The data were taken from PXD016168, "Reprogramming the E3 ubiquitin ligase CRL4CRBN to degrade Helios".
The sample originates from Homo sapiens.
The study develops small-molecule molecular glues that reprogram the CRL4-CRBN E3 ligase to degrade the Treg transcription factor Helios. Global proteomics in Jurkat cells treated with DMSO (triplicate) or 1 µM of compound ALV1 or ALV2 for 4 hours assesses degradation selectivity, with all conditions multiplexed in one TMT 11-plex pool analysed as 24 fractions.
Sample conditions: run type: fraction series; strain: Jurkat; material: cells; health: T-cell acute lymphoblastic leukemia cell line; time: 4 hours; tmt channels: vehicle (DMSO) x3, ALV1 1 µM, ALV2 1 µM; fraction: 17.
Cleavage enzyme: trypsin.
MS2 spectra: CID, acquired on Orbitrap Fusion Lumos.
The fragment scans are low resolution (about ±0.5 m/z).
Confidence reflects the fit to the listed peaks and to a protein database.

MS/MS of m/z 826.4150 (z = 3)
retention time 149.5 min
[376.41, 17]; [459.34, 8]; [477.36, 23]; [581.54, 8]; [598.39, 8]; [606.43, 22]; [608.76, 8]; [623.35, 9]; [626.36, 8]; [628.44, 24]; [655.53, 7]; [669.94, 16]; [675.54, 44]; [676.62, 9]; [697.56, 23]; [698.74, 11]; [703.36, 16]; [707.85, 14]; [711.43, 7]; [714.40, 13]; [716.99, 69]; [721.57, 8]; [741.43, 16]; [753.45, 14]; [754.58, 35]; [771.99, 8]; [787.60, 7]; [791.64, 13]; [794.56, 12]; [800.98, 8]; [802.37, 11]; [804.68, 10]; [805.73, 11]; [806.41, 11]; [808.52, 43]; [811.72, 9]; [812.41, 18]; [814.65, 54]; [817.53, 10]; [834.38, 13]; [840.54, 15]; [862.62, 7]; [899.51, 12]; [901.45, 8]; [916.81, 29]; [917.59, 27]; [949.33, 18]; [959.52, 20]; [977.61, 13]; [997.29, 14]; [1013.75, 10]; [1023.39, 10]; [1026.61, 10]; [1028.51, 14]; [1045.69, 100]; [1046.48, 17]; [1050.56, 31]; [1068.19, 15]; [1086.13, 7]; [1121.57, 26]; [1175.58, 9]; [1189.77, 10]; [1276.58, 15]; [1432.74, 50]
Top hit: unidentified